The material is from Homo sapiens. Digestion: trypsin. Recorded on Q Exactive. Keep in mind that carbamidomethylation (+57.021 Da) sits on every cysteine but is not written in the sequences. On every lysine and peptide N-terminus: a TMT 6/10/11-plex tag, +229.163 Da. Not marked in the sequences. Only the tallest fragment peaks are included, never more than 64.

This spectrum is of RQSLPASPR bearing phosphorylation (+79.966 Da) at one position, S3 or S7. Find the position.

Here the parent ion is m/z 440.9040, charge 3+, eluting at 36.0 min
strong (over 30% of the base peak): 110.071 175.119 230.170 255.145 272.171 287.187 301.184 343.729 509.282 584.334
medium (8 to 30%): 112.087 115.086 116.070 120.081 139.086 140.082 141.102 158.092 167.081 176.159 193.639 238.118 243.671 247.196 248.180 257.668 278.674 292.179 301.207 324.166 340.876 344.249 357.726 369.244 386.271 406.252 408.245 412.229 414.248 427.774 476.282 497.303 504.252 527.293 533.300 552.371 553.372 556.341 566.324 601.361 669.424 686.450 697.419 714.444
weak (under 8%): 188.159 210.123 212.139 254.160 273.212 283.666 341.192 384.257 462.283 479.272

What is seen for b3^2 at 301.184, b4^2 at 357.726 and b5^2 at 406.252 fits S7 and does not fit S3. Localized to S7: RQSLPAS[Phospho]PR.

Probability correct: 0.99
Peak annotations: y2 = 272.17, y1 = 175.12, y5-H3PO4 = 509.28, b3-NH3 = 584.33, intact tag = 230.17, y2-NH3 = 255.15, b3^2 = 301.18, prec-H3PO4^3 = 408.25, b4^2 = 357.73, b5^2 = 406.25, b2-NH3 = 497.30, y4-H3PO4 = 412.23, y1-NH3 = 158.09, a4 = 686.45, b7-H3PO4^2 = 476.28, imm. R-NH3 = 112.09, b4-NH3 = 697.42, b1 = 386.27, b1^2 = 193.64, b4 = 714.44, b3-H2O^2 = 292.18, b3 = 601.36, b2^2 = 257.67, y2-H2O = 254.16, y3-H3PO4 = 341.19